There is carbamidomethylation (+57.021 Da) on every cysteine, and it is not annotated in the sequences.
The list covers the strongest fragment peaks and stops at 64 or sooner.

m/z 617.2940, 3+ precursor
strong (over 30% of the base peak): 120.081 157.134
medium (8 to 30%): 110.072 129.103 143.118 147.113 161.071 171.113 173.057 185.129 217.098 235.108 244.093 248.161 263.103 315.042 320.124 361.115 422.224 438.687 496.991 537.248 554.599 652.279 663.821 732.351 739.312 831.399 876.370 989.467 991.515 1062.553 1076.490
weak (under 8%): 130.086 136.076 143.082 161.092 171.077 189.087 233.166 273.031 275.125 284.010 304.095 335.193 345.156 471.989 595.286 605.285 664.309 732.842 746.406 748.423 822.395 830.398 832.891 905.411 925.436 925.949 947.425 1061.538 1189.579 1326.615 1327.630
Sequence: STPTHHLSLHSDDSSTK (very high)
Chemical formula: C76H120N24O30; Calculated monoisotopic mass: 1848.8602 Da; Precursor error: -0.0 ppm; Bonds covered: 14 of 16; Observed mass: 1848.860 Da; Residues the ladder does not order: S1-T2, P3-T4
Fragment ions:
739.312 y(7)
110.072 immonium H
831.399 y(15)++
876.370 y(8)
422.224 y(4)
652.279 y(6)
129.103 y(1)-H2O
554.599 y(15)+++
438.687 y(8)++
663.821 y(12)++
248.161 y(2)
732.351 y(13)++
147.113 y(1)
989.467 y(9)
537.248 y(5)
1076.490 y(10)
925.436 parent++
130.086 y(1)-NH3
595.286 y(11)++
171.077 b(2)-H2O
1326.615 y(12)
189.087 b(2)
161.092 a(2)
335.193 y(3)
1189.579 y(11)
822.395 y(15)-H2O++

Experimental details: organism=Homo sapiens. The spectra were recorded with HCD fragmentation.